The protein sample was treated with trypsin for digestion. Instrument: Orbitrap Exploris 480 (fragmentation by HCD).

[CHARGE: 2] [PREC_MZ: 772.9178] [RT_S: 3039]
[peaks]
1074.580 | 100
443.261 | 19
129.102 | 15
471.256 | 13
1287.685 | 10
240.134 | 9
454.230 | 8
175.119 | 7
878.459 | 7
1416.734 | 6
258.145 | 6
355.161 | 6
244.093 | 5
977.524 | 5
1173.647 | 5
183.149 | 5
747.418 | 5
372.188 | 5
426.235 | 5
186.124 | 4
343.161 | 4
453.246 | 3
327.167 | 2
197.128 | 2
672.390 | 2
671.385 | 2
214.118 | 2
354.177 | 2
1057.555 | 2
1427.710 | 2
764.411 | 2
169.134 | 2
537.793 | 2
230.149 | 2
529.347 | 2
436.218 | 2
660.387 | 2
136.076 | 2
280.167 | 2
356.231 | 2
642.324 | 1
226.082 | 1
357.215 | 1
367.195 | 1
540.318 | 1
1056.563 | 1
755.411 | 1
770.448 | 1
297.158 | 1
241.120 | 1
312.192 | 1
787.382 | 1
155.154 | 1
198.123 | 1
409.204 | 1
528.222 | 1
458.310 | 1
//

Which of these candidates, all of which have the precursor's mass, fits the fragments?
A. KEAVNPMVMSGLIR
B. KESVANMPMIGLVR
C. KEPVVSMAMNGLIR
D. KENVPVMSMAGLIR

D.

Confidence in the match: very strong, 99%
Peak identities: [(169.134, "internal VP-CO"), (175.119, "y1"), (186.124, "internal NV-CO"), (197.128, "internal VP"), (214.118, "internal NV"), (226.082, "internal EN-H2O"), (230.149, "a2"), (240.134, "b2-H2O"), (241.120, "b2-NH3"), (244.093, "internal EN"), (258.145, "b2"), (343.161, "internal ENV"), (354.177, "b3-H2O"), (355.161, "b3-NH3"), (372.188, "b3"), (443.261, "a4"), (453.246, "b4-H2O"), (454.230, "b4-NH3"), (458.310, "y4"), (471.256, "b4"), (529.347, "y5"), (537.793, "y10^2"), (660.387, "y6"), (747.418, "y7"), (764.411, "p-NH3^2"), (878.459, "y8"), (977.524, "y9"), (1056.563, "y10-H2O"), (1057.555, "y10-NH3"), (1074.580, "y10"), (1173.647, "y11"), (1287.685, "y12"), (1416.734, "y13")]